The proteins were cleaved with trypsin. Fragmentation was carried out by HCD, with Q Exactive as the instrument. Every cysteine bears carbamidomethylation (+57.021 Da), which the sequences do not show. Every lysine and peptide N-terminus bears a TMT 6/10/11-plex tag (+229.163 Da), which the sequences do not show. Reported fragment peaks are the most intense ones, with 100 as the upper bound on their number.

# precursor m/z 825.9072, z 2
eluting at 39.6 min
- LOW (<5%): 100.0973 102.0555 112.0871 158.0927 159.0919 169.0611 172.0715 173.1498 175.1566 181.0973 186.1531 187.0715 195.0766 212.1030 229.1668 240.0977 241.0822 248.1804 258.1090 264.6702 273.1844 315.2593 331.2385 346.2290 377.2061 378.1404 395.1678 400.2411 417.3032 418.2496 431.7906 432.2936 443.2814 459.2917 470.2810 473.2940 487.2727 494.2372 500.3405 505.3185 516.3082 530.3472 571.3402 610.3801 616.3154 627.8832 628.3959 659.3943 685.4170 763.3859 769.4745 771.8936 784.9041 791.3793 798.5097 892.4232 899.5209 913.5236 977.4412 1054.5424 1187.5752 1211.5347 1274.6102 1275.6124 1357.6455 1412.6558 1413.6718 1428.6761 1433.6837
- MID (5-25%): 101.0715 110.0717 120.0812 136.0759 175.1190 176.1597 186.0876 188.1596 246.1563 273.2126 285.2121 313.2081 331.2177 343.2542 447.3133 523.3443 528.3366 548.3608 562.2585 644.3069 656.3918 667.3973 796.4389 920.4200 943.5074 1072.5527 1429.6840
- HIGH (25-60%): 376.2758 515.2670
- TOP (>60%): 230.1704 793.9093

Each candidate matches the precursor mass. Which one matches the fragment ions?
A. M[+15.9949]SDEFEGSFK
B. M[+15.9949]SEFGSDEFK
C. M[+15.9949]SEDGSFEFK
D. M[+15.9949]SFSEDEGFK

Candidate A.

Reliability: firm, 99%
Assignments: {"immonium E": 102.0555, "immonium F": 120.0812, "intact tag": 230.1704, "y1": 376.2758, "b1": 377.2061, "b2-CH4SO": 400.2411, "b3-CH4SO": 515.2670, "y2": 523.3443, "y3": 610.3801, "b4-CH4SO": 644.3069, "y4": 667.3973, "b5-CH4SO": 791.3793, "precursor-CH4SO++": 793.9093, "y5": 796.4389, "b6-CH4SO": 920.4200, "y6": 943.5074, "b7-CH4SO": 977.4412, "y7-H2O": 1054.5424, "y7": 1072.5527, "y8": 1187.5752, "b9-CH4SO": 1211.5347, "y9": 1274.6102}